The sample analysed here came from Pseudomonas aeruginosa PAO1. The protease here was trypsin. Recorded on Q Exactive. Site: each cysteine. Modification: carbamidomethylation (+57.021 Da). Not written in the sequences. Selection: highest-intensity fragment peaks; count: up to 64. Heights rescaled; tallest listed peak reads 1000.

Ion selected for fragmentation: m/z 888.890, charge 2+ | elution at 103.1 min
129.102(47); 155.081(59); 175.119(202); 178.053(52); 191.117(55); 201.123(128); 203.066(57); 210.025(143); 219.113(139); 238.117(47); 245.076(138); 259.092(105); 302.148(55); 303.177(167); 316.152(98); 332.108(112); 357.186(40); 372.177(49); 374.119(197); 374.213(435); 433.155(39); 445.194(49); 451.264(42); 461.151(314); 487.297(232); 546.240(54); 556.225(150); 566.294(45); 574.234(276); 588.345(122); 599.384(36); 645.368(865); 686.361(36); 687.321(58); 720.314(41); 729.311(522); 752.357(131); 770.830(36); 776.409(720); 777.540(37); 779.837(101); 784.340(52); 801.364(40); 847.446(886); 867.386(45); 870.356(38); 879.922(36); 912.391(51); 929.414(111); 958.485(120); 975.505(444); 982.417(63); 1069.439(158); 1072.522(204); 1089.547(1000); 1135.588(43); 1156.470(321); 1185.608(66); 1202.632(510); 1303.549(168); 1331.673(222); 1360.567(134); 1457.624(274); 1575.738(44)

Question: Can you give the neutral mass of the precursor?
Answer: 1775.765 Da. Working: subtract the proton mass 1.00728 from the m/z, then multiply by 2.

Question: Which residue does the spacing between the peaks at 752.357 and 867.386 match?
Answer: Here the gap is 115.029, a match for aspartate (D) with its residue mass of 115.027.

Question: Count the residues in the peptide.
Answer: It contains 16 residues.

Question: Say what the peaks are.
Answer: 175.12: y1, 191.12: a2, 219.11: b2, 302.15: b3-H2O, 451.26: y3, 566.29: y4, 720.31: y13-H2O++, 729.31: y13++, 752.36: y6, 770.83: y14-H2O++, 779.84: y14++, 867.39: y7, 982.42: y8, 1069.44: y9, 1156.47: y10, 1303.55: y11, 1360.57: y12, 1457.62: y13

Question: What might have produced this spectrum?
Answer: FATPGFSSDDADDLYR
Match confidence: very strong
Other candidates: none close
Likely also present: ISDEELNQAMGTIAQR (2+), giving 201.12: b2, 303.18: y2, 316.15: b3, 374.21: y3, 445.19: b4, 487.30: y4, 574.23: b5, 588.35: y5, 645.37: y6, 687.32: b6, 776.41: y7, 801.36: b7, 847.45: y8, 975.51: y9, 1089.55: y10, 1202.63: y11, 1331.67: y12, 1575.74: y14